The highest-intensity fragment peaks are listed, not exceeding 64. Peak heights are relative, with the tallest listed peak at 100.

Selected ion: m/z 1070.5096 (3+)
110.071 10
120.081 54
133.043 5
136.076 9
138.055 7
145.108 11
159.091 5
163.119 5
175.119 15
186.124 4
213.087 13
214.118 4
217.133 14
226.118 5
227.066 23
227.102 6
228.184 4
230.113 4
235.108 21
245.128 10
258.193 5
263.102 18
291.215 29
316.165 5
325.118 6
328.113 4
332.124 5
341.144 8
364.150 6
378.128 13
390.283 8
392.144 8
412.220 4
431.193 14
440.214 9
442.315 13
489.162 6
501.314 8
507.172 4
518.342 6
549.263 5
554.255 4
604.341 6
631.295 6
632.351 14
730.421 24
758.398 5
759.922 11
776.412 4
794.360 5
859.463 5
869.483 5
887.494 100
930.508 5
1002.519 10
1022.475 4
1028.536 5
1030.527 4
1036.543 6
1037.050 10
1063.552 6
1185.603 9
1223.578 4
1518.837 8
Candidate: (+42.01)-SDFDSNPFADPDLNNPFK(+144.10)DPSVTQVTR
Confidence: very likely
Formula: C138[13C]3H209N36[15N]O49
Monoisotopic mass: 3208.5071 Da
Precursor error: -0.0 ppm
Taxon: Mus musculus
Measured neutral mass: 3208.507 Da
Order not shown by the fragments: S1-F3, S5-D10, P11-D12, L13-N15, P16-K18, P20-V22, T23-T26
Assignments:
- Imm-F, 120.081
- intact tag, 145.108
- y1, 175.119
- b2-H2O, 227.066
- internal-PFA, 316.165
- internal-DPD, 328.113
- a3, 364.150
- internal-DFD, 378.128
- b3, 392.144
- internal-PFAD, 431.193
- internal-PDLN, 440.214
- b4-H2O, 489.162
- b4, 507.172
- internal-PDLNN, 554.255
- y5, 604.341
- internal-PFK(+144.10)D, 632.351
- y12++, 759.922
- y8-H2O, 869.483
- y8, 887.494
- y15++, 930.508
- y9, 1002.519
- y17++, 1036.543
- y17++ 13C, 1037.050
- y12, 1518.837

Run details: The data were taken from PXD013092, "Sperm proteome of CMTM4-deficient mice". Sample species: Mus musculus. Digested with trypsin. Data were collected on Q Exactive.